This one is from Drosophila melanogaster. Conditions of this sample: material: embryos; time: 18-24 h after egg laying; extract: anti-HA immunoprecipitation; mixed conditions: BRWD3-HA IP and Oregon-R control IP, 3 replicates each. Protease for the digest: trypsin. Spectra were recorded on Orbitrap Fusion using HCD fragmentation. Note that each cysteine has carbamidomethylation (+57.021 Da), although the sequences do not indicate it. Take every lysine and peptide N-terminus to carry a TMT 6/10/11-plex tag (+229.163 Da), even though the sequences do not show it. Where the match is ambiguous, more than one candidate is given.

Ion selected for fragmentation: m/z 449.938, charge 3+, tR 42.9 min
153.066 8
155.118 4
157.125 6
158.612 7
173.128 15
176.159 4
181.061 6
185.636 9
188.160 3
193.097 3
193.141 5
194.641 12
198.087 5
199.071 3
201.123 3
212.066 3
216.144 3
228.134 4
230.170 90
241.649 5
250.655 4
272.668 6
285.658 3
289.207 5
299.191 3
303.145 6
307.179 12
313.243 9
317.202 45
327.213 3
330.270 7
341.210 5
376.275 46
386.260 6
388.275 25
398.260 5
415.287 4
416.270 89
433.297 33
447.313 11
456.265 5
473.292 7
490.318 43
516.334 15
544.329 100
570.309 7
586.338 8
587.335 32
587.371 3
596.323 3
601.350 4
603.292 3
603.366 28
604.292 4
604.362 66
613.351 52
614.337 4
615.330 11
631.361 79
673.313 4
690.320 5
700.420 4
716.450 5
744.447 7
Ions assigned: 376.275 y(1); 490.318 y(2); 604.362 y(3); 317.202 b(1); 416.270 b(2); 544.329 b(3); 631.361 b(4); 744.447 b(5); 473.292 y(2)-NH3; 587.335 y(3)-NH3; 700.420 y(4)-NH3; 398.260 b(2)-H2O; 613.351 b(4)-H2O; 614.337 b(4)-NH3; 289.207 a(1); 388.275 a(2); 516.334 a(3); 603.366 a(4); 716.450 a(5); 173.128 internal SL-CO; 201.123 internal SL; 228.134 internal VQ; 230.170 tag ion
Candidates, best first:
* SVQSLNNK 99%
Modifications: only the fixed ones | Calculated monoisotopic mass: 1346.7924 Da | Bond coverage: 7 of 7 | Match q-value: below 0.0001 | Measured neutral mass: 1346.792 Da